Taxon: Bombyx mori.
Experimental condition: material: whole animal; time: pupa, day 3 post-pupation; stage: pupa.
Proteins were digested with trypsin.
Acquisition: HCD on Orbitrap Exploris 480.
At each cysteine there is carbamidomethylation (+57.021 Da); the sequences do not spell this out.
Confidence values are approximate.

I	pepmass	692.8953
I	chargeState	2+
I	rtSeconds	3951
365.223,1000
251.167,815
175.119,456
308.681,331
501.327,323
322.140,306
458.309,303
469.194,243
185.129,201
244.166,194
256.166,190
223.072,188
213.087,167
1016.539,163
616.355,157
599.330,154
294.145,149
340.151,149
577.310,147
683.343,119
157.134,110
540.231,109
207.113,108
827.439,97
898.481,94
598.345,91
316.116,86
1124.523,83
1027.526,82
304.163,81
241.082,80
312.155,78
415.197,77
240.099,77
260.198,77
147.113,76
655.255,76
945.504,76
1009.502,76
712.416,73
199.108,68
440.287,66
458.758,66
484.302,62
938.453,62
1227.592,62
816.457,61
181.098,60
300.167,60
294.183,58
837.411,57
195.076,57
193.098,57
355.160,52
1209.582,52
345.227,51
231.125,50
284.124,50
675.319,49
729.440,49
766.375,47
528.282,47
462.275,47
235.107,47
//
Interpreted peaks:
147.11 y1+
157.13 a2+
185.13 b2+
256.17 b3+
260.20 y2+
440.29 b5+
816.46 y7+
945.50 y8+
1016.54 y9+
Peptide candidates:
1. LAAIAETQNVNLK, probability 90%
Modifications: none; Chemical formula: C60H105N17O20; Explained intensity: 12%; Bonds covered: 7 of 12; Order taken from the database: L1-A2, T7-N11